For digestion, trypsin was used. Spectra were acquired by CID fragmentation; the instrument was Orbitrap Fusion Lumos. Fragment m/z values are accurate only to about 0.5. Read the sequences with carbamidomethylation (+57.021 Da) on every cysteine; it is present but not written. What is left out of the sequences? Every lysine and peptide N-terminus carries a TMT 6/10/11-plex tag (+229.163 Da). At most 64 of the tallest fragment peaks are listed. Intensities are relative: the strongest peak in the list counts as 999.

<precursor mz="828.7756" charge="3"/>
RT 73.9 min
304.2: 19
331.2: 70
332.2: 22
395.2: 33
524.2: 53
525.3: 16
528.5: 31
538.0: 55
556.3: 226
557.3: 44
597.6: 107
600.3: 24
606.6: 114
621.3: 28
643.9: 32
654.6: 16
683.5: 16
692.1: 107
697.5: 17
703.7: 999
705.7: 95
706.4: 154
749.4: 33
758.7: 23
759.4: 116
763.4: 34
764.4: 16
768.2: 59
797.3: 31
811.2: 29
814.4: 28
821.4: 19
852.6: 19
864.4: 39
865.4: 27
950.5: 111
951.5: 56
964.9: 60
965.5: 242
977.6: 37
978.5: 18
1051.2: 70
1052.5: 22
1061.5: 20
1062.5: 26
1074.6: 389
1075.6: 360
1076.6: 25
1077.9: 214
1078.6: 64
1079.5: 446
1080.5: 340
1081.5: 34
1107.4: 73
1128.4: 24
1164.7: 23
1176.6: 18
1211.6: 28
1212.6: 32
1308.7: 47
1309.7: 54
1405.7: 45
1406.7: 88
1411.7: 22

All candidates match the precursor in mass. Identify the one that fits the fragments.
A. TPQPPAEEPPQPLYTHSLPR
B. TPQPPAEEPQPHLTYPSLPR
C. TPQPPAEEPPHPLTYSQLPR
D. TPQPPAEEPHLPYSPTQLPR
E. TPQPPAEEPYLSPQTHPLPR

C: TPQPPAEEPPHPLTYSQLPR. b and y ions matched to peaks: 16 for A, 14 for B, 24 for C, 14 for D and 14 for E.

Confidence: 99%
Peaks accounted for:
331.2: b1
556.3: b3
557.3: b3 13C
597.6: y10-18^2
600.3: y5
606.6: y10^2
703.7: y12^2
705.7: b11^2
763.4: y6
764.4: y6 13C
768.2: y13^2
821.4: b6
864.4: y7
865.4: y7 13C
950.5: b7
951.5: b7 13C
965.5: y17^2
1061.5: b8-18
1062.5: b8-17
1074.6: y9
1077.9: y19^2
1079.5: b8
1080.5: b8 13C
1176.6: b9
1211.6: y10
1308.7: y11
1405.7: y12